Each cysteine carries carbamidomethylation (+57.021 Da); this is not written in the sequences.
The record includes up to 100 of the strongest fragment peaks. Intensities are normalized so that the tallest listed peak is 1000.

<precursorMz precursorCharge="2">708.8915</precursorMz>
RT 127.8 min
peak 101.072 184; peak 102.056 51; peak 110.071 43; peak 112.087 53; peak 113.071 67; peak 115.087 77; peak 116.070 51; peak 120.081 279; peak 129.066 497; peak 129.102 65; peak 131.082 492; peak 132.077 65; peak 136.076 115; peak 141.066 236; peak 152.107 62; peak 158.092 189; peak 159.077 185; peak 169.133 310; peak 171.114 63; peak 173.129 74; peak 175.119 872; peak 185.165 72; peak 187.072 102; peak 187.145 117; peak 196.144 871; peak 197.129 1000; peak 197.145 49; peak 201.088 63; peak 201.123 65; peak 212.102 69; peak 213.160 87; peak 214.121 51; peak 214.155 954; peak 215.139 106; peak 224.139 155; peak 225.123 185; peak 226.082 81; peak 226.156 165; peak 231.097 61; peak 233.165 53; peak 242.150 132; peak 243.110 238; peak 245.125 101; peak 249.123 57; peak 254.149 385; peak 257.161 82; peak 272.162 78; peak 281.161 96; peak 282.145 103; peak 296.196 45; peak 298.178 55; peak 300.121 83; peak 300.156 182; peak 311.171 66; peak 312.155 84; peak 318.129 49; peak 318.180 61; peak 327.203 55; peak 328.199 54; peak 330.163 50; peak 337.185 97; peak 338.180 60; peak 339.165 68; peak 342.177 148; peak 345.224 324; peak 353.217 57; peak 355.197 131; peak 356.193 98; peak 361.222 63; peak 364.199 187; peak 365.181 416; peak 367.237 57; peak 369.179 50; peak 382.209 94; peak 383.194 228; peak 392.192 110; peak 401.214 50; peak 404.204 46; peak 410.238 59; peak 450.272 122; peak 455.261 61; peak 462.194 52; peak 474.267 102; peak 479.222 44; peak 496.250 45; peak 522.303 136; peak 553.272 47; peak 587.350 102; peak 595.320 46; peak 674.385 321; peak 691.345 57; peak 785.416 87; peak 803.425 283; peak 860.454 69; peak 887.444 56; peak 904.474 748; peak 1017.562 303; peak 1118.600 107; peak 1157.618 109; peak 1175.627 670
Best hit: QIGTITESIEAVR, 99%
Modified residues: none; Calculated monoisotopic mass: 1415.7620 Da; Error: +4.5 ppm; Share of listed intensity explained: 61%; Peptide ends: one end was not made by the enzyme
Peak assignments: [(101.072, "a1"), (102.056, "immonium E"), (112.087, "immonium R-NH3"), (131.082, "internal GT-CO"), (141.066, "internal GT-H2O"), (158.092, "y1-NH3"), (159.077, "internal GT"), (171.114, "internal IG"), (173.129, "internal SI-CO"), (175.119, "y1"), (187.145, "internal TI-CO"), (197.129, "internal TI-H2O"), (201.088, "internal EA"), (201.123, "internal SI"), (214.155, "a2"), (215.139, "internal TI"), (224.139, "b2-H2O"), (225.123, "b2-NH3"), (231.097, "internal TE"), (242.150, "b2"), (254.149, "internal IGT-H2O"), (257.161, "y2-NH3"), (272.162, "internal IGT"), (281.161, "b3-H2O"), (282.145, "b3-NH3"), (300.121, "internal TES-H2O"), (300.156, "internal EAV"), (312.155, "internal ESI-H2O"), (318.129, "internal TES"), (328.199, "y3-NH3"), (330.163, "internal ESI"), (345.224, "y3"), (382.209, "b4-H2O"), (383.194, "b4-NH3"), (474.267, "y4"), (587.350, "y5"), (674.385, "y6"), (785.416, "y7-H2O"), (803.425, "y7"), (887.444, "y8-NH3"), (904.474, "y8"), (1017.562, "y9"), (1118.600, "y10"), (1157.618, "y11-H2O"), (1175.627, "y11")]

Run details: The sample was sourced from Chlamydomonas reinhardtii. The study characterises the ciliary glycocalyx of Chlamydomonas reinhardtii, whose main component is the mucin-like glycoprotein FMG1B, using cryo-EM, cryo-ET and proteomics, and compares wild type with fmg1b and fmg1a-fmg1b mutants. The runs deposited here are in-source CID LC-MS/MS analyses of isolated cilia from the wild-type strain, used to identify N-glycosites of FMG1B. Sample conditions: strain: M32; genotype: wild type; material: isolated cilia. Proteolytic enzyme: trypsin. Mass spectrometer: Q Exactive HF. Fragmentation method: HCD.